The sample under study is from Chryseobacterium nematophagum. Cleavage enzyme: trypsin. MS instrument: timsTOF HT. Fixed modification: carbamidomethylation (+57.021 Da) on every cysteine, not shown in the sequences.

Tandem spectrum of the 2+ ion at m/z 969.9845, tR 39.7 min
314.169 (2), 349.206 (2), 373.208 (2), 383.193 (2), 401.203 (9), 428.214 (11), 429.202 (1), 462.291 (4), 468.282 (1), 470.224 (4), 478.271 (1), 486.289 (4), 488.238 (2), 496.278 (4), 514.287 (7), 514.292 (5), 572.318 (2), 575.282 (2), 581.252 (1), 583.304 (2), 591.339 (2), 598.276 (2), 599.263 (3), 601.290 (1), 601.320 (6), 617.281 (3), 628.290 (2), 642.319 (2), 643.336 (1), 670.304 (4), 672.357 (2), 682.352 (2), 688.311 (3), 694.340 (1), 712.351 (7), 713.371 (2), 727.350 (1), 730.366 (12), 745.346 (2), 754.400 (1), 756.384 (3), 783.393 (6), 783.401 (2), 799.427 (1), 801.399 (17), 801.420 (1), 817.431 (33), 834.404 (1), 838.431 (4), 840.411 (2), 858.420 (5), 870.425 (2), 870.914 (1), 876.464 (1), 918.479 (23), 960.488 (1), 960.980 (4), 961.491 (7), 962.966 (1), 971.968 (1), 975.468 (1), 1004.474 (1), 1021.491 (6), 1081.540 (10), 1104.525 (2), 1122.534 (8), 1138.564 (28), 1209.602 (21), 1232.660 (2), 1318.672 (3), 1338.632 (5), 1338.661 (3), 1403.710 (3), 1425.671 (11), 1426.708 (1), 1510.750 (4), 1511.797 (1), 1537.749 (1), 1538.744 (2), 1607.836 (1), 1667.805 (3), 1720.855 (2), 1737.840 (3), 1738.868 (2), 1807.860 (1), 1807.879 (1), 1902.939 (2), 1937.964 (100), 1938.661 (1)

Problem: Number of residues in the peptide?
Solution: The peptide is 18 residues long.

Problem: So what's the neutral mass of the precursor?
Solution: By the relation M = (m/z − 1.00728) × 2, M is 1937.954 Da.

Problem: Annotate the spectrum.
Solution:
m/z 349.206: y3
m/z 462.291: y4
m/z 591.339: y5
m/z 817.431: y7
m/z 918.479: y8
m/z 1081.540: y9
m/z 1138.564: y10
m/z 1209.602: y11
m/z 1338.632: y12
m/z 1425.671: y13
m/z 1538.744: y14
m/z 1667.805: y15
m/z 834.404: y15++
m/z 401.203: b4
m/z 514.287: b5
m/z 601.320: b6
m/z 730.366: b7
m/z 801.399: b8
m/z 858.420: b9
m/z 1021.491: b10
m/z 1122.534: b11
m/z 799.427: y7-H2O
m/z 1807.860: y17-H2O
m/z 383.193: b4-H2O
m/z 496.278: b5-H2O
m/z 583.304: b6-H2O
m/z 712.351: b7-H2O
m/z 783.393: b8-H2O
m/z 840.411: b9-H2O
m/z 1104.525: b11-H2O
m/z 373.208: a4
m/z 486.289: a5
m/z 960.980: precursor-H2O++
m/z 314.169: int AEL

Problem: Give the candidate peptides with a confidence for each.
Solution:
1. LSAELSQ[Deamidated]AGYTPEELTTK (confidence 99%)